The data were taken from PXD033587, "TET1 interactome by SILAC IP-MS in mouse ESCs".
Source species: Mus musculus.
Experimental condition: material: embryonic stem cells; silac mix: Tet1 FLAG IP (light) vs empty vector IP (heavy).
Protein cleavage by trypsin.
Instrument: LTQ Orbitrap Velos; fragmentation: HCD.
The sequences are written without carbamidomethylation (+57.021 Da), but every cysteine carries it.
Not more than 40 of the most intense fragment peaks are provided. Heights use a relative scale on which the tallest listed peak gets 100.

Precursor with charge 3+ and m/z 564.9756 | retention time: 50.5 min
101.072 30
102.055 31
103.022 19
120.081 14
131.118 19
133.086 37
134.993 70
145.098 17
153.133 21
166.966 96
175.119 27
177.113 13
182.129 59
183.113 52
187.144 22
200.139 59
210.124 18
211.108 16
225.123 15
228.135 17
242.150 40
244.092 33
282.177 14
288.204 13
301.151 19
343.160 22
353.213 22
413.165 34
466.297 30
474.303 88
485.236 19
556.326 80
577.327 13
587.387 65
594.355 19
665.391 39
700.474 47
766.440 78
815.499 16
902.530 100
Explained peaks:
- y1, 153.133
- y2, 282.177
- y3, 353.213
- y3(2+), 177.113
- y4, 466.297
- y5, 594.355
- y6, 665.391
- y7, 766.440
- b2, 242.150
- b4, 485.236
- y5-17, 577.327
- b2-17, 225.123
- TAQ internal, 301.151
- NEV internal, 343.160
- imm. Q, 101.072
- imm. E, 102.055
Best hit: LQNEVETLTAQLAEK[Label:13C(6)] (99%)
Molecular formula: C66[13C]6H123N19O27
Calculated mass: 1691.9037 Da
Precursor mass error: +0.7 ppm
Cleavages seen: 9 of 14
Source protein: Kinesin-like protein KIF20B (Kif20b, Q80WE4)
Measured neutral mass: 1691.905 Da
Stretches of unproven order: L1-Q2, N3-E4, V5-L8